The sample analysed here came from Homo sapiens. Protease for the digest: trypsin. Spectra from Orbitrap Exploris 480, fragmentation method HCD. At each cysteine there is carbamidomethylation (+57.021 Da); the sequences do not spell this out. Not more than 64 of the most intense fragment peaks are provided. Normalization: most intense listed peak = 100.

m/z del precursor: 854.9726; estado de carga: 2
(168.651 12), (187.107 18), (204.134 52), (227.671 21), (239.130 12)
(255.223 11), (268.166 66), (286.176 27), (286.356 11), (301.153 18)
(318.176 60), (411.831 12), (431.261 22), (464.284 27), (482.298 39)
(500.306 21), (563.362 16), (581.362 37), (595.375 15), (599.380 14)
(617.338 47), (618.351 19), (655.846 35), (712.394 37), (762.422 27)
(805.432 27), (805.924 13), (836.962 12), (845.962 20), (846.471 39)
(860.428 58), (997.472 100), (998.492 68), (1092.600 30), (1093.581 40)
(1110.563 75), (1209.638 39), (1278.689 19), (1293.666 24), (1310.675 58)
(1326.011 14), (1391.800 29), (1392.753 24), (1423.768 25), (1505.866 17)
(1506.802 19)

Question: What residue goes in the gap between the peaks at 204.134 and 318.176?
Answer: Peak-to-peak difference 114.042; matches asparagine (N), residue mass 114.043.

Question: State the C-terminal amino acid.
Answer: Lysine, written K.

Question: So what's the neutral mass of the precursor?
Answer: (m/z − 1.00728) × 2 = 1707.931 Da.

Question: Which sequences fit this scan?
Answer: {"VSVLTVLHQDWLNGK": "very high"}

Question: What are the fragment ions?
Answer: 187.107: b2; 204.134: y2; 268.166: b3-H2O; 286.176: b3; 301.153: y3-NH3; 318.176: y3; 431.261: y4; 482.298: b5-H2O; 500.306: b5; 581.362: b6-H2O; 599.380: b6; 617.338: y5; 655.846: y11++; 712.394: y12++; 805.432: y14++; 845.962: precursor-H2O++; 860.428: y7; 997.472: y8; 1092.600: b10; 1110.563: y9; 1209.638: y10; 1278.689: b11; 1293.666: y11-NH3; 1310.675: y11; 1423.768: y12

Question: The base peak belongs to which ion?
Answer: m/z: 997.472 | Ion: y8 | Description: the last 8 residues (HQDWLNGK), charge 1+